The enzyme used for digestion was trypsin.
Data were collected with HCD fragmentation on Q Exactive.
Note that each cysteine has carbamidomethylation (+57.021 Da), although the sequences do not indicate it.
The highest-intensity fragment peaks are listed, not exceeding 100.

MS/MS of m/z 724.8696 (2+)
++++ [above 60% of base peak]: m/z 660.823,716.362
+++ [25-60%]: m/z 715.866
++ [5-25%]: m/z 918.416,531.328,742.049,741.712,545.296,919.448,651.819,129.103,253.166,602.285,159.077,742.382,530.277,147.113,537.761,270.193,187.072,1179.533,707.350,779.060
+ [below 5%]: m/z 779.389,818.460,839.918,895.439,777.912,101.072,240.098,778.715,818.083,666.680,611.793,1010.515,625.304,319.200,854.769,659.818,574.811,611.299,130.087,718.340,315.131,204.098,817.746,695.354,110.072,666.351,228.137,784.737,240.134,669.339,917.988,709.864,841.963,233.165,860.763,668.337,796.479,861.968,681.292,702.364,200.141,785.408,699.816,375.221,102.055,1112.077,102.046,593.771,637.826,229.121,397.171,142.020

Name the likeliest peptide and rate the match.
LRMESWDREVK [very strong, 99%]

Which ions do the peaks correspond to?
- imm(E), 102.055
- y1-H2O, 129.103
- y1-NH3, 130.087
- y1, 147.113
- int EV, 229.121
- b2-NH3, 253.166
- b2, 270.193
- y3, 375.221
- b4, 530.277
- y4, 531.328
- b8²⁺, 537.761
- b9-NH3²⁺, 593.771
- b9²⁺, 602.285
- b10²⁺, 651.819
- y10-NH3²⁺, 659.818
- y10²⁺, 668.337
- p-H2O²⁺, 715.866
- p-NH3²⁺, 716.362
- b7, 918.416
- y9, 1179.533

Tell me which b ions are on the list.
b2, b4, b7, b8, b9 and b10.

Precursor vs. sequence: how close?
The expected m/z is 724.8694, making the error +0.3 ppm.

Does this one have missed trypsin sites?
The missed-cleavage count is 2, with no cut after R2 and R8.